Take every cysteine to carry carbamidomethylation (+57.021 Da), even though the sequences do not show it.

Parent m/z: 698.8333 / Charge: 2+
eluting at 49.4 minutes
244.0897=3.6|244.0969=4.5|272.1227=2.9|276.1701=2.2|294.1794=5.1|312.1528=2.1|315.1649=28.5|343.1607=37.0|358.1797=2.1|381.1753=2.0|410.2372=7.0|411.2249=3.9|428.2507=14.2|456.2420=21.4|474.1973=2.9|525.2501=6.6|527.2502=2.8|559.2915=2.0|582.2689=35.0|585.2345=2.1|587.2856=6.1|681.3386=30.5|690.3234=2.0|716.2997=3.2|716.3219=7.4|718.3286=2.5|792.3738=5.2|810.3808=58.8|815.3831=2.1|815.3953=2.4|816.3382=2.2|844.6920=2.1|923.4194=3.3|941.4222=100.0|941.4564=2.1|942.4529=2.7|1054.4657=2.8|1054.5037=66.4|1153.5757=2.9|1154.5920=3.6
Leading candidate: AGDVIMEVGCAFK
Posterior probability: 0.99
Other possibilities: n/a
Formula: C60H97N15O19S2
Calculated monoisotopic mass: 1395.6527 Da
Precursor mass error: -0.4 ppm
Intensity explained: 89%
Protein: 50S ribosomal protein L10e (NEF87_000099, A0ABY6HMU7)
Position in protein: 136-148
Organism: Candidatus Lokiarchaeum
Precursor neutral mass: 1395.652 Da
Order not shown by the fragments: A1-D3, C10-A11, F12-K13
Peak identities:
244.0897 b3
272.1227 GDV internal
276.1701 y2-H2O
294.1794 y2
315.1649 a4
343.1607 b4
428.2507 a5
456.2420 b5
525.2501 y4
559.2915 a6
582.2689 y5
587.2856 b6
681.3386 y6
690.3234 parent-NH3^2
716.3219 b7
792.3738 y7-H2O
810.3808 y7
815.3953 b8
923.4194 y8-H2O
941.4222 y8
1054.5037 y9
1153.5757 y10

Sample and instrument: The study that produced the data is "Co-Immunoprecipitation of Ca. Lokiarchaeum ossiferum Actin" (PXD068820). Sample origin: Candidatus Lokiarchaeum ossiferum. The sample: material: formaldehyde-crosslinked cell lysate; treatment: anti-Lokiactin antibody pull-down; extract: immunoprecipitation, on-bead digest. The sample was digested using trypsin. Run on timsTOF HT.